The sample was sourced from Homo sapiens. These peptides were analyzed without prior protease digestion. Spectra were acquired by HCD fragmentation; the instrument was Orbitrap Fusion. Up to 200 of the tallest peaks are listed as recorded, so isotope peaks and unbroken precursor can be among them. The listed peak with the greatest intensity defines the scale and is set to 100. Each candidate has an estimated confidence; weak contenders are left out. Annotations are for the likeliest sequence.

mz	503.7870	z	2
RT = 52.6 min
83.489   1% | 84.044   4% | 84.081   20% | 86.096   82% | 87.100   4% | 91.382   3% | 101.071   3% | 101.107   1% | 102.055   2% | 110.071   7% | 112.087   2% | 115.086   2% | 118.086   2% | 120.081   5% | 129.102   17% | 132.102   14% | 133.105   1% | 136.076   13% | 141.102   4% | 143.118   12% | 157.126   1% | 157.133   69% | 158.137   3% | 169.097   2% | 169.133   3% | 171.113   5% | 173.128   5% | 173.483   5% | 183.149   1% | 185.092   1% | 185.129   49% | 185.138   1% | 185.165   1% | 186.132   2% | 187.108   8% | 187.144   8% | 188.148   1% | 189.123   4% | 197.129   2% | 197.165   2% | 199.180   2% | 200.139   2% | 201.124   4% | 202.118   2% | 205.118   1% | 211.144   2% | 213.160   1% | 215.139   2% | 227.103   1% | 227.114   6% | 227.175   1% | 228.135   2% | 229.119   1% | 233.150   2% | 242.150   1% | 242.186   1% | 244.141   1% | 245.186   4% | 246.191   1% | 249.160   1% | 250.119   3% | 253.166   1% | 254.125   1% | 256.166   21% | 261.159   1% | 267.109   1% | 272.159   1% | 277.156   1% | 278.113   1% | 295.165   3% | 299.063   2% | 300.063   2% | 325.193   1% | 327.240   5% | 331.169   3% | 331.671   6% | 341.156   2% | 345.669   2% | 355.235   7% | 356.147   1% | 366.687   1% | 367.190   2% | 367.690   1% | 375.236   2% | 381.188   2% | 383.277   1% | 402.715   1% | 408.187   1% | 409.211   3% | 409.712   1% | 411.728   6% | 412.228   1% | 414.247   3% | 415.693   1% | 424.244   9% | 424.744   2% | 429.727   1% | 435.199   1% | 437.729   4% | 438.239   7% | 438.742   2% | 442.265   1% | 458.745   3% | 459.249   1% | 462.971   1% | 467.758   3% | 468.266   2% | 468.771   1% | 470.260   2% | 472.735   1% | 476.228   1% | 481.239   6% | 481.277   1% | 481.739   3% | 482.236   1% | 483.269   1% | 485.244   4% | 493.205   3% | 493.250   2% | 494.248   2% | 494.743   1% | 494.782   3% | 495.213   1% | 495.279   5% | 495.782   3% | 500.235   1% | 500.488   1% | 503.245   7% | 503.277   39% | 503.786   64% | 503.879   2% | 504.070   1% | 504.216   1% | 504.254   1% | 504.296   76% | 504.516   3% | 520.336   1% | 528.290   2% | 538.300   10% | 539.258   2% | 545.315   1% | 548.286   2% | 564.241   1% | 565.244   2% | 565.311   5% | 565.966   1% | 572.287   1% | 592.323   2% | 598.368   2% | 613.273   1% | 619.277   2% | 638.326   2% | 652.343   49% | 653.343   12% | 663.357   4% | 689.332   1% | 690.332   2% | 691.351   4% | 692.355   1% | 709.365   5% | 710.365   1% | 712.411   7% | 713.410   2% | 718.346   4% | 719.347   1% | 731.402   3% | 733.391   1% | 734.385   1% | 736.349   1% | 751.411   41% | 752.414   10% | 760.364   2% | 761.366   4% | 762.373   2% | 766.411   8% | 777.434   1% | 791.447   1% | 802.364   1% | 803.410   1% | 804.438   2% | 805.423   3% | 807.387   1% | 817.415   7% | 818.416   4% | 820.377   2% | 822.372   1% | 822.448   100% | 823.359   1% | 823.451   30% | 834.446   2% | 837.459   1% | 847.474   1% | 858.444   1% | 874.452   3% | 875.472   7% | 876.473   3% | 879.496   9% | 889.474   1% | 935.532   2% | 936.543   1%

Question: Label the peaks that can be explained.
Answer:
- 132.102: y1
- 295.165: y2
- 409.211: y3
- 565.311: y4
- 652.343: y5
- 751.411: y6
- 822.448: y7
- 411.728: y7++
- 935.532: y8
- 468.266: y8++
- 185.129: b2
- 256.166: b3
- 355.235: b4
- 442.265: b5
- 598.368: b6
- 712.411: b7
- 875.472: b8
- 438.239: b8++
- 277.156: y2-H2O
- 548.286: y4-NH3
- 734.385: y6-NH3
- 804.438: y7-H2O
- 805.423: y7-NH3
- 858.444: b8-NH3
- 429.727: b8-NH3++
- 157.133: a2
- 327.240: a4
- 847.474: a8
- 494.782: prec-H2O++
- 495.279: prec-NH3++
- 503.786: prec++
- 143.118: internal AV-CO
- 169.097: internal VS-H2O
- 171.113: internal AV
- 187.108: internal VS
- 244.141: internal SR
- 250.119: internal NY-CO
- 278.113: internal NY
- 414.247: internal AVSR
- 86.096: imm(L/I)
- 112.087: imm(R-NH3)
- 136.076: imm(Y)
- 87.100: imm(L/I) isotope
- 133.105: y1 isotope
- 158.137: a2 isotope
- 186.132: b2 isotope
- 412.228: y7++ isotope
- 438.742: b8++ isotope
- 468.771: y8++ isotope
- 495.782: prec-NH3++ isotope
- 653.343: y5 isotope
- 713.410: b7 isotope
- 752.414: y6 isotope
- 823.451: y7 isotope
- 876.473: b8 isotope
- 936.543: y8 isotope

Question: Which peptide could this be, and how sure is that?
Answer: ALAVSRNYL [almost certain, 99%]